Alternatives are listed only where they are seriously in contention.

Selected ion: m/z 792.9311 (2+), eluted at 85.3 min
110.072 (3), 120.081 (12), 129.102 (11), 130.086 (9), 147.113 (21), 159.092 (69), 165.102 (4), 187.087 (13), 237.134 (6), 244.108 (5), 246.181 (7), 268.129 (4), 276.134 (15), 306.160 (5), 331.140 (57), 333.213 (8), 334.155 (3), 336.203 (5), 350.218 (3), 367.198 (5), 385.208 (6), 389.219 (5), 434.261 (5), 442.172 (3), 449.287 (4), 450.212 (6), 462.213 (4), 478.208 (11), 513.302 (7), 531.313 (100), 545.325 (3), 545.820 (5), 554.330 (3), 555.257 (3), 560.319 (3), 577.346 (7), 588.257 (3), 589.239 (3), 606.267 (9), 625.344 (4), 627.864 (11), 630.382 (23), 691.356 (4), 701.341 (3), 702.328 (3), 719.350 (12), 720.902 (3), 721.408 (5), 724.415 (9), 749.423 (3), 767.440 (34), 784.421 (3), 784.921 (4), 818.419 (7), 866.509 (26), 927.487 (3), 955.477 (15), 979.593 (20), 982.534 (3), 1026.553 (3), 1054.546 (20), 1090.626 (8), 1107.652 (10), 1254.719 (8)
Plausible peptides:
#1 SGWFQLVHVPTSVK [99%]
Calculated mass: 1583.8460 Da
Error: +1.0 ppm
Share of listed intensity explained: 91%
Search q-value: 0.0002
Source protein: Dolichyl-phosphate-mannose--protein mannosyltransferase (A0A0F7SGQ9)
Protein positions: 493-506
Taxon: Phaffia rhodozyma
Neutral mass: 1583.848 Da
Order taken from the database: S1-G2
Fragment assignments:
110.072	immonium H
120.081	immonium F
129.102	y1-H2O
130.086	y1-NH3
147.113	y1
159.092	immonium W
237.134	internal-VH
244.108	internal-GW
246.181	y2
276.134	internal-FQ
306.160	internal-WF-CO
331.140	b3
333.213	y3
334.155	internal-WF
336.203	internal-VHV
350.218	internal-LVH
385.208	internal-VPTS
389.219	internal-FQL
434.261	y4
449.287	internal-LVHV
450.212	a4
462.213	internal-WFQ
478.208	b4
513.302	y5-H2O
531.313	y5
545.325	y10-H2O²⁺
545.820	y10-NH3²⁺
554.330	y10²⁺
588.257	b5-H2O
589.239	b5-NH3
606.267	b5
627.864	y11²⁺
630.382	y6
691.356	a6
701.341	b6-H2O
702.328	b6-NH3
719.350	b6
720.902	y12²⁺
721.408	y12²⁺+i
767.440	y7
784.421	parent-NH3²⁺
784.921	parent-NH3²⁺+i
818.419	b7
866.509	y8
927.487	a8
955.477	b8
979.593	y9
1026.553	a9
1054.546	b9
1090.626	y10-NH3
1107.652	y10
1254.719	y11

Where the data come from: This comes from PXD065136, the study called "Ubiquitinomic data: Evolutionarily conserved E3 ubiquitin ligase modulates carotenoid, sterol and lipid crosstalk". This sample is of Phaffia rhodozyma origin. The sample: strain: CBS 6938; genotype: wild type; material: cells; time: 12 h culture; extract: K-ε-GG ubiquitin remnant peptide enrichment. Protein digestion was performed with trypsin. Mass spectrometer Q Exactive HF-X, fragmentation HCD.